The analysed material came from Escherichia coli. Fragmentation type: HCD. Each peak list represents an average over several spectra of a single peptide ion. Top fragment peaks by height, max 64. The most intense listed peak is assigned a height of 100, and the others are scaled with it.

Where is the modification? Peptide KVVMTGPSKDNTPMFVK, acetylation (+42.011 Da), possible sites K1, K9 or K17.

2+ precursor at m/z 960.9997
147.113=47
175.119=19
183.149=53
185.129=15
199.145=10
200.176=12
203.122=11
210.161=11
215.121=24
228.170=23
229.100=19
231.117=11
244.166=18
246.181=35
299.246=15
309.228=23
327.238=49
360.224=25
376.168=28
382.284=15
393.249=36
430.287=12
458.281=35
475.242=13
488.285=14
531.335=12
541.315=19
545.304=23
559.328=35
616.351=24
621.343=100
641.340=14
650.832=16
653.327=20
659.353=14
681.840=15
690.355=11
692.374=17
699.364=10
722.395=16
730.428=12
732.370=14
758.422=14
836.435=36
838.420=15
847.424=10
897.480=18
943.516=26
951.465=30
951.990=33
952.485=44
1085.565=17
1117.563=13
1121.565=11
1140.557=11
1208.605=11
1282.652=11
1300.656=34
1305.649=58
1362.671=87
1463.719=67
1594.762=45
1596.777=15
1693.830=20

K9 accounts for y11 at 1305.649, y12 at 1362.671 and y13 at 1463.719, which K1 cannot do. On the basis of y1 at 147.113, y5 at 621.343 and y7 at 836.435, the site that fits is K9, not K17. Site assignment: K9 (KVVMTGPSK[+42.0106]DNTPMFVK).

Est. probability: 0.99
Labelled peaks: 147.113 = y1, 199.145 = internal-VV, 200.176 = a2, 203.122 = internal-VM-CO, 210.161 = b2-H2O, 228.170 = b2, 229.100 = internal-PM, 231.117 = internal-VM, 246.181 = y2, 299.246 = a3, 309.228 = b3-H2O, 327.238 = b3, 376.168 = internal-PMF, 393.249 = y3, 430.287 = a4, 458.281 = b4, 475.242 = internal-PMFV, 531.335 = a5, 541.315 = b5-H2O, 559.328 = b5, 616.351 = b6, 621.343 = y5, 650.832 = b12 2+, 653.327 = y11 2+, 681.840 = y12 2+, 690.355 = b13-H2O 2+, 699.364 = b13 2+, 722.395 = y6, 732.370 = y13 2+, 836.435 = y7, 838.420 = b15 2+, 847.424 = y15 2+, 951.465 = y8, 951.990 = p-H2O 2+, 952.485 = p-NH3 2+, 1085.565 = b10, 1121.565 = y9, 1208.605 = y10, 1282.652 = b12-H2O, 1300.656 = b12, 1305.649 = y11, 1362.671 = y12, 1463.719 = y13, 1594.762 = y14, 1693.830 = y15